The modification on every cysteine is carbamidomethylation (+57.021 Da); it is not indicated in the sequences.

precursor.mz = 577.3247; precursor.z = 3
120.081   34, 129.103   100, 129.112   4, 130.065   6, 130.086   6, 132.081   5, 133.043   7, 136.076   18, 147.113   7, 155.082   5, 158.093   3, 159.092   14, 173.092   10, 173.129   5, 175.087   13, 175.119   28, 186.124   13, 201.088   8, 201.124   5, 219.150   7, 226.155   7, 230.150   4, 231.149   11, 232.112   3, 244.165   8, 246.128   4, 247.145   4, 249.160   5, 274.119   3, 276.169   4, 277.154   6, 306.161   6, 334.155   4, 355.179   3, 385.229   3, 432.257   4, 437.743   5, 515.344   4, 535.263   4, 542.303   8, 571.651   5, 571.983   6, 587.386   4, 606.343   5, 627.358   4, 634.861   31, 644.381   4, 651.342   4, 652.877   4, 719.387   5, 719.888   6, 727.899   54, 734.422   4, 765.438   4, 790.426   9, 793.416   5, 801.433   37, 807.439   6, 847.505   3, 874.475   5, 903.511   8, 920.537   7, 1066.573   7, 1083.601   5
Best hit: KFWGKYLYEIARR
Assignment confidence: 0.99
Formula: C84H124N22O18
Precursor mass error: +3.4 ppm
Explained intensity: 57%
Cleavages seen: 10 of 12
Organism: Bos taurus
Neutral mass: 1728.952 Da
Residues the ladder does not order: I10-R12
Peak labels:
175.119  y1 +R
515.344  y4 +IAR
644.381  y5 +E
807.439  y6 +Y
920.537  y7 +L
1083.601  y8 +Y
542.303  y8++
606.343  y9++ +K
634.861  y10++ +G
727.899  y11++ +W
801.433  y12++ +F
276.169  b2 +KF
158.093  y1-NH3
385.229  y3-NH3
627.358  y5-NH3
790.426  y6-NH3
903.511  y7-NH3
1066.573  y8-NH3
719.387  y11-NH3++
793.416  b6-NH3
571.651  precursor-NH3+++
186.124  internal-GK
249.160  internal-YL-CO
277.154  internal-YL
306.161  internal-FW-CO
334.155  internal-FW
535.263  internal-WGKY
120.081  immonium F
129.112  immonium R
136.076  immonium Y
159.092  immonium W
571.983  precursor-NH3+++ 13C
719.888  y11-NH3++ 13C

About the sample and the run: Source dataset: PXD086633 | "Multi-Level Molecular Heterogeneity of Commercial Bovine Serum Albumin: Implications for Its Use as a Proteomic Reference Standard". Source organism: Bos taurus. Protease for the digest: trypsin. MS/MS on Q Exactive, fragmentation by HCD.